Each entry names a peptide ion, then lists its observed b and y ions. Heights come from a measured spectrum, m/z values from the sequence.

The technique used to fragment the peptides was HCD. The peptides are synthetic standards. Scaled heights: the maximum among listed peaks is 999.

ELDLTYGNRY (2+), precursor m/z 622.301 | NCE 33
> 1114.553 20 <y9+>
> 1001.469 629 <y8+>
> 886.442 340 <y7+>
> 773.358 999 <y6+>
> 672.310 829 <y5+>
> 572.293 10 <b5+>
> 509.247 569 <y4+>
> 452.225 40 <y3+>
> 358.161 170 <b3+>
> 338.182 30 <y2+>
> 243.134 70 <b2+>

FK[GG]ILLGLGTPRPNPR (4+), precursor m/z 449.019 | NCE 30
> 786.487 130 <b6+>
> 729.466 30 <b5+>
> 645.886 40 <y12++>
> 616.382 200 <b4+>
> 589.344 240 <y11++>
> 532.802 999 <y10++>
> 504.291 190 <y9++>
> 503.298 120 <b3+>
> 483.267 70 <y4+>
> 447.749 839 <y8++>
> 419.238 70 <y7++>
> 390.214 40 <b2+>
> 368.714 140 <y6++>
> 272.172 10 <y2+>
> 246.145 20 <y6+++>
> 175.119 30 <y1+>

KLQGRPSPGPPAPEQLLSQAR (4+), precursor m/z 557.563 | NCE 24
> 944.516 20 <y8+>
> 827.457 190 <b16++>
> 815.473 70 <y7+>
> 770.915 450 <b15++>
> 706.886 240 <b14++>
> 687.415 180 <y6+>
> 618.679 10 <b18+++>
> 593.838 999 <b12++>
> 574.331 400 <y5+>
> 558.320 40 <b11++>
> 551.974 60 <b16+++>
> 521.288 160 <y9++>
> 514.279 70 <b15+++>
> 509.793 30 <b10++>
> 471.593 40 <b14+++>
> 461.247 380 <y4+>
> 428.579 20 <b13+++>
> 408.240 20 <y7++>
> 374.215 50 <y3+>
> 372.549 20 <b11+++>
> 344.211 20 <y6++>
> 340.198 10 <b10+++>
> 287.669 40 <y5++>
> 246.156 30 <y2+>
> 175.119 10 <y1+>

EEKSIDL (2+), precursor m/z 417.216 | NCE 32
> 704.383 30 <y6+>
> 702.330 90 <b6+>
> 587.304 80 <b5+>
> 575.340 120 <y5+>
> 474.219 90 <b4+>
> 387.187 40 <b3+>
> 247.129 480 <y2+>
> 132.102 999 <y1+>

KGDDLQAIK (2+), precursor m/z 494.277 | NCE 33
> 859.452 850 <y8+>
> 841.441 170 <b8+>
> 802.430 149 <y7+>
> 728.357 574 <b7+>
> 687.404 128 <y6+>
> 657.320 276 <b6+>
> 572.377 149 <y5+>
> 529.262 170 <b5+>
> 459.293 85 <y4+>
> 416.178 213 <b4+>
> 331.234 213 <y3+>
> 329.164 85 <b6++>
> 301.151 64 <b3+>
> 260.197 213 <y2+>
> 186.124 64 <b2+>
> 147.113 999 <y1+>

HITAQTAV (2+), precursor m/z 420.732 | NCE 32
> 723.378 96 <b7+>
> 652.341 414 <b6+>
> 590.314 42 <y6+>
> 551.294 882 <b5+>
> 423.235 999 <b4+>
> 352.198 383 <b3+>
> 326.674 74 <b6++>
> 276.150 191 <b5++>
> 251.150 988 <b2+>
> 189.123 361 <y2+>
> 118.086 617 <y1+>

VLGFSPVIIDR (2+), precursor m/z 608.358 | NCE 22
> 1116.641 40 <y10+>
> 1003.557 989 <y9+>
> 946.536 90 <y8+>
> 926.571 10 <b9+>
> 813.487 20 <b8+>
> 799.467 480 <y7+>
> 712.435 519 <y6+>
> 700.403 20 <b7+>
> 615.382 20 <y5+>
> 601.334 10 <b6+>
> 558.824 260 <y10++>
> 516.314 40 <y4+>
> 504.282 160 <b5+>
> 502.282 50 <y9++>
> 473.771 20 <y8++>
> 417.250 190 <b4+>
> 403.230 80 <y3+>
> 400.237 60 <y7++>
> 356.721 60 <y6++>
> 290.146 60 <y2+>
> 270.181 250 <b3+>
> 213.160 999 <b2+>
> 175.119 40 <y1+>

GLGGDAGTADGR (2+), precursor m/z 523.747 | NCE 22
> 876.381 999 <y10+>
> 819.359 210 <y9+>
> 815.353 80 <b10+>
> 762.338 210 <y8+>
> 700.326 20 <b9+>
> 647.311 480 <y7+>
> 629.289 60 <b8+>
> 576.274 899 <y6+>
> 528.241 60 <b7+>
> 519.252 220 <y5+>
> 495.236 90 <y11++>
> 471.220 290 <b6+>
> 438.694 709 <y10++>
> 418.204 210 <y4+>
> 410.183 30 <y9++>
> 400.183 270 <b5+>
> 381.672 20 <y8++>
> 347.167 90 <y3+>
> 285.156 120 <b4+>
> 232.140 180 <y2+>
> 228.134 160 <b3+>
> 171.113 529 <b2+>

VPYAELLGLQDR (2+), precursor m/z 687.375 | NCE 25
> 1177.621 172 <y10+>
> 1014.558 172 <y9+>
> 943.521 138 <y8+>
> 814.478 172 <y7+>
> 786.440 103 <b7+>
> 701.394 310 <y6+>
> 673.356 138 <b6+>
> 637.841 999 <y11++>
> 589.314 172 <y10++>
> 588.310 551 <y5+>
> 560.271 103 <b5+>
> 531.289 69 <y4+>
> 431.229 103 <b4+>
> 418.204 69 <y3+>
> 360.192 103 <b3+>
> 197.128 172 <b2+>
> 175.119 34 <y1+>

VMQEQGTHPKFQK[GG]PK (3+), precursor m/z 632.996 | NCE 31
> 1123.637 30 <y8+>
> 986.578 300 <y7+>
> 899.457 440 <y14++>
> 833.937 999 <y13++>
> 769.907 629 <y12++>
> 705.386 260 <y11++>
> 641.357 260 <y10++>
> 614.362 30 <y4+>
> 612.846 20 <y9++>
> 562.322 50 <y8++>
> 493.793 190 <y7++>
> 488.217 20 <b4+>
> 486.303 40 <y3+>
> 359.175 60 <b3+>
> 244.166 160 <y2+>
> 231.116 170 <b2+>
> 147.113 20 <y1+>